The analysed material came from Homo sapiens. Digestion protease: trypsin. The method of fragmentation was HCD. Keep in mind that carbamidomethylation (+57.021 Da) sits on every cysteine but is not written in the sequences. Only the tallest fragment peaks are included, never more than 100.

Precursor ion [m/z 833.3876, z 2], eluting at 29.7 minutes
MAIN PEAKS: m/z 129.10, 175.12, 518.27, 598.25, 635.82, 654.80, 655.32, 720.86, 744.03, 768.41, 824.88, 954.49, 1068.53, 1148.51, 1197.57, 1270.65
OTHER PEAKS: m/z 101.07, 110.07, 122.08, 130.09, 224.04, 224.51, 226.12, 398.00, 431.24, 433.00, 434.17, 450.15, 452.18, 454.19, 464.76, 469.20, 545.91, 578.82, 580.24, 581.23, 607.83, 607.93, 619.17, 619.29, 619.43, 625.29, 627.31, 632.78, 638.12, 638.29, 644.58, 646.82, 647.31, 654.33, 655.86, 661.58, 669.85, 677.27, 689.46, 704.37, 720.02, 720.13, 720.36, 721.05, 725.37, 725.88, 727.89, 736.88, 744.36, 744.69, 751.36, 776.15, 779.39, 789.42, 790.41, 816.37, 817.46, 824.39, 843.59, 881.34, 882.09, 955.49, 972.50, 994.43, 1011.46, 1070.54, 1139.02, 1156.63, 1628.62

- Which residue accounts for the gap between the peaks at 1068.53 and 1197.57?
  Difference 129.04, in line with glutamate (E) (residue mass 129.04).

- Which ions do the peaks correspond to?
  101.07 → immonium Q
110.07 → immonium H
175.12 → y1
431.24 → y3
452.18 → b4-NH3
469.20 → b4
518.27 → y4
580.24 → b5-H2O
581.23 → b5-NH3
598.25 → b5
638.29 → y5-NH3
654.33 → y10-H2O^2+
655.32 → y5
720.36 → y11^2+
720.86 → y11^2+ M+1
768.41 → y6
824.39 → precursor-H2O^2+
824.88 → precursor-NH3^2+
881.34 → b7-NH3
954.49 → y7
994.43 → b8-NH3
1011.46 → b8
1068.53 → y8
1148.51 → b9
1197.57 → y9

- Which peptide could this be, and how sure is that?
    (-17.03)-QDNKENWLHSQQR [99%]

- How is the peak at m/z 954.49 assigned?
  mz=954.49; ion=y7; description=the last 7 residues (WLHSQQR), charge 1+